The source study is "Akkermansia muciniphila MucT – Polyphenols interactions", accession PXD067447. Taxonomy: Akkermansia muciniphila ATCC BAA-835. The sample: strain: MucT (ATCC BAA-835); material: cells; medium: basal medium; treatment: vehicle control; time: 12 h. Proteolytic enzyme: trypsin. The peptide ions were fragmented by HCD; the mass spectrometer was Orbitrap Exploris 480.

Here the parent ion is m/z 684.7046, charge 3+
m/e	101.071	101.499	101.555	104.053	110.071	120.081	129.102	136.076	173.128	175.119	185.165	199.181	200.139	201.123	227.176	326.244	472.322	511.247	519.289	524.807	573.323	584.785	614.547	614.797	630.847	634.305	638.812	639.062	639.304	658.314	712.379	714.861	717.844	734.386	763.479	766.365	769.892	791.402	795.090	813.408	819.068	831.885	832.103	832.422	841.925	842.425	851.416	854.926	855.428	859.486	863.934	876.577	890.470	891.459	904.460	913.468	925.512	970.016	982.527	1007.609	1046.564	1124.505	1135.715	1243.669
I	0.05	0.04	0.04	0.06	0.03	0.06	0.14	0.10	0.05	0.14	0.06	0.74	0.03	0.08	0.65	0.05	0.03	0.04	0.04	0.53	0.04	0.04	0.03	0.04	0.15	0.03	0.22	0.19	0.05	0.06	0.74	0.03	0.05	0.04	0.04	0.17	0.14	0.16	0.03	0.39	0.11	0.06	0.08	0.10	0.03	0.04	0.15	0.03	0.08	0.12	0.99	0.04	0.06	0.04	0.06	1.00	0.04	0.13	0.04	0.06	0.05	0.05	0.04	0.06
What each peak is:
mz,ion
175.119,y1 +R
524.807,y8^2+
630.847,y10^2+ +PD
712.379,y11^2+ +Y
769.892,y12^2+ +D
813.408,y13^2+ +S
863.934,y14^2+ +T
913.468,y15^2+ +V
970.016,y16^2+ +L
227.176,b2 +LL
326.244,b3 +V
519.289,y4-17
1243.669,y10-17
854.926,y14-18^2+
904.460,y15-18^2+
199.181,a2
173.128,internal VT-28
201.123,internal VT
120.081,F immonium
136.076,Y immonium
Likeliest peptide: LLVTSDYPDARVWTFLR
Confidence in the match: confident, 99%
Precursor mass error: +3.9 ppm
Matched intensity: 68%
Bond coverage: 9 of 16
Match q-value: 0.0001
Source protein: Alpha-2-macroglobulin domain protein (Amuc_1565, B2ULJ9)
Measured neutral mass: 2051.092 Da